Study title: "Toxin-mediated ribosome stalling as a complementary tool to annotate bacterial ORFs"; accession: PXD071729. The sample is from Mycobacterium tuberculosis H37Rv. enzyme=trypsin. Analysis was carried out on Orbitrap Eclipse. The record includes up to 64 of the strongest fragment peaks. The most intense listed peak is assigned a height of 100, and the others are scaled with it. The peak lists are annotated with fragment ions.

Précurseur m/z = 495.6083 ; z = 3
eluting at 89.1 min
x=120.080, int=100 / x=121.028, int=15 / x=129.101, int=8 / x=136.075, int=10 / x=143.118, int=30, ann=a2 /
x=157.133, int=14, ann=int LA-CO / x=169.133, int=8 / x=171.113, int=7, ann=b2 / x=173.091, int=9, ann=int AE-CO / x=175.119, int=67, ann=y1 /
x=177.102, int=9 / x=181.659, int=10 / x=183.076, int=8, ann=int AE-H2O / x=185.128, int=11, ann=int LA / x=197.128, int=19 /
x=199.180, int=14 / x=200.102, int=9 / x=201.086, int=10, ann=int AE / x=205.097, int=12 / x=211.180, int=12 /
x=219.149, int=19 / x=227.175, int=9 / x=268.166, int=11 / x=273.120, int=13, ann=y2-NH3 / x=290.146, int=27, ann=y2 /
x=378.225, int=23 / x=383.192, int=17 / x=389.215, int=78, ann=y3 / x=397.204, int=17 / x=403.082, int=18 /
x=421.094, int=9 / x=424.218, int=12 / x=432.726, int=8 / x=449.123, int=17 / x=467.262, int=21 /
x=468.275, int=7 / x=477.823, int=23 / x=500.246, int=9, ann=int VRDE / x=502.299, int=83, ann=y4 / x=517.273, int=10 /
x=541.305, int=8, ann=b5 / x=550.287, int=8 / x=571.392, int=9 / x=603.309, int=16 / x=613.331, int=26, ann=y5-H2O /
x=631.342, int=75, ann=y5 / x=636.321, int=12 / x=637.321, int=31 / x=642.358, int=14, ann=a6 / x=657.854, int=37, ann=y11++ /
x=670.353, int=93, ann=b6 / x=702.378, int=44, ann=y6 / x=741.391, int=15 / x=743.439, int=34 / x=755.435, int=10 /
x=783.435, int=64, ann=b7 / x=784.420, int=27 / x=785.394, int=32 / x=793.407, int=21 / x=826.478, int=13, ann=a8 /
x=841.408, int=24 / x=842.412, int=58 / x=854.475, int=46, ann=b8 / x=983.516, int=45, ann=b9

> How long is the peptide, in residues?
Length: 13 residues.

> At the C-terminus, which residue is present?
It is arginine (R).

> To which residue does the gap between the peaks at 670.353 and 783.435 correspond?
A residue mass of 113.084, that of leucine or isoleucine (L/I), matches the observed gap of 113.082.

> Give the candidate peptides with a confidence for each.
GIVRDELAEIVDR [99%]

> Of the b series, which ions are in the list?
b2, b5, b6, b7, b8 and b9.

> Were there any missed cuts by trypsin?
The missed-cleavage count is 1, with no cut after R4.

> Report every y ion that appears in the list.
y1, y2, y3, y4, y5, y6 and y11.